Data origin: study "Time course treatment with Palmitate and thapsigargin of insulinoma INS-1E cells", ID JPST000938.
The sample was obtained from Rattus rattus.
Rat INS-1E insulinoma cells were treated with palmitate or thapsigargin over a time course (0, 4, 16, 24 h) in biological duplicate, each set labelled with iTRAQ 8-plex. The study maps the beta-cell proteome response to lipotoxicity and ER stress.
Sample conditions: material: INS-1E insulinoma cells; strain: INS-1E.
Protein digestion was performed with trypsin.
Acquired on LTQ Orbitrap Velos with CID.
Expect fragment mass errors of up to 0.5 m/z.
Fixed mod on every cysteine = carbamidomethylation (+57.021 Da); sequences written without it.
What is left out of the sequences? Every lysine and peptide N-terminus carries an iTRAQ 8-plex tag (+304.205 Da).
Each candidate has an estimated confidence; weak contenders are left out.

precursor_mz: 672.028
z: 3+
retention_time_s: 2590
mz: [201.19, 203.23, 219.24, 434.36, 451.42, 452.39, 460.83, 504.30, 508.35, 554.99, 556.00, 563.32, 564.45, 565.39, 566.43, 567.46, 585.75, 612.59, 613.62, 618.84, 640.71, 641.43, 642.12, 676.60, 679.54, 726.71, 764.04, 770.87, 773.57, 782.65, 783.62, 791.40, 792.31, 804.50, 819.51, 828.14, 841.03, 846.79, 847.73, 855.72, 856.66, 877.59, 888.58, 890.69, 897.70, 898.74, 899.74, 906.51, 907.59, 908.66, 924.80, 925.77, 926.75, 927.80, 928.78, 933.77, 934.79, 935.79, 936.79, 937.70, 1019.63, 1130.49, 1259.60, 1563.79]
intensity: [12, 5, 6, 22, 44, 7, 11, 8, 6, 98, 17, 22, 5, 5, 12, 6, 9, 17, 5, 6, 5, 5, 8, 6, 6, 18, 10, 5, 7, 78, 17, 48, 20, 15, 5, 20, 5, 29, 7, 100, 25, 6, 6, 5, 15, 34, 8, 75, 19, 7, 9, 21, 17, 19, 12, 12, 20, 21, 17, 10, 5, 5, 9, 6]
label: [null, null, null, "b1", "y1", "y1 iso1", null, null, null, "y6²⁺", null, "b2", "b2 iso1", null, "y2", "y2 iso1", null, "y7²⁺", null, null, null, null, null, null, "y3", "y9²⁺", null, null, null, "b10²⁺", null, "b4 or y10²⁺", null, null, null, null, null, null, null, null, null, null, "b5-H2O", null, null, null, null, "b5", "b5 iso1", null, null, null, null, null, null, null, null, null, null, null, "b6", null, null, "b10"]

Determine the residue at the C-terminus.
The residue is lysine (K).

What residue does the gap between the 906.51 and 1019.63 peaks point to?
The residue mass of leucine or isoleucine (L/I) is 113.08, which matches the gap of 113.12.

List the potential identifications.
EEVEDLCRLDK
Assignment confidence: very strong
Not ruled out: none in contention

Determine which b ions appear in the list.
b1, b2, b5, b6 and b10.

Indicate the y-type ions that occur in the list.
y1, y2, y3, y6, y7 and y9.

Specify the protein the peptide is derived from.
Delta-1-pyrroline-5-carboxylate synthase (Aldh18a1, A0A8I6AAN3, Rattus norvegicus), residues 540 to 550.